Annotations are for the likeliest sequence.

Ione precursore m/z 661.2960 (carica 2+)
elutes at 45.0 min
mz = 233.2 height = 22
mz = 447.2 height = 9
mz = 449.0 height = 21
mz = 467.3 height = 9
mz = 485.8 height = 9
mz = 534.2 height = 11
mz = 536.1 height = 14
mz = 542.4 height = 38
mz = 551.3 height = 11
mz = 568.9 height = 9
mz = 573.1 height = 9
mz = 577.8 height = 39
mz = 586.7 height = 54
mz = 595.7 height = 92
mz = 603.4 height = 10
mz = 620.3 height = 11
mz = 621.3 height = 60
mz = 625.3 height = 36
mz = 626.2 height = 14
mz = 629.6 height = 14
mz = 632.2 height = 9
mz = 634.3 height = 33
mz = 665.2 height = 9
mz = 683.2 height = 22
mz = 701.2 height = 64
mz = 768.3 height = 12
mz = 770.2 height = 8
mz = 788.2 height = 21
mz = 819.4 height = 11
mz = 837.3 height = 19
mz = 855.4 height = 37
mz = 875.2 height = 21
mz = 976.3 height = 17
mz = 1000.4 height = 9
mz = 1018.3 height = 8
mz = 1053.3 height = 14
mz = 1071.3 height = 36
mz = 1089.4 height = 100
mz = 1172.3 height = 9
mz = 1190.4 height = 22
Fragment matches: {"y2": 233.2, "y4": 447.2, "b4-H2O": 449.0, "b4": 467.3, "y5": 534.2, "b5-H2O": 536.1, "y6": 621.3, "b6-H2O": 683.2, "b6": 701.2, "y7": 768.3, "b7-H2O": 770.2, "b7": 788.2, "y8-H2O": 837.3, "y8": 855.4, "b8": 875.2, "b9": 976.3, "y9-H2O": 1000.4, "y9": 1018.3, "b10-H2O": 1071.3, "b10": 1089.4, "b11": 1190.4}
Putative IDs: {"DSTYSM[Oxidation]SSTLTL": "99%"}
Molecular formula: C54H88N12O24S
Calculated mass: 1320.5755 Da
Precursor mass error: +1.5 ppm
Cleavages seen: 9 of 11
Cleavage: one end was not made by the enzyme
Stretches of unproven order: D1-T3

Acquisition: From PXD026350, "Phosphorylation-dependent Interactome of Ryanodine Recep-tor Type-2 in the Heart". Source organism: Mus musculus. The study maps proteins that bind the cardiac ryanodine receptor RyR2 in mouse ventricles and asks how phosphorylation at serine 2814 changes these interactions. Wild-type ventricular lysates were pulled down with anti-RyR2 antibody, IgG isotype control or beads only. Parallel anti-RyR2 pull-downs were done from wild-type, S2814A (non-phosphorylatable) and S2814D (phosphomimetic) knock-in mice. Sample conditions: material: heart ventricle lysate; treatment: IgG isotype control antibody. Peptides were produced with trypsin as the protease. Fragment spectra were generated by CID and measured on LTQ Orbitrap Discovery. Fragment m/z values are accurate only to about 0.5.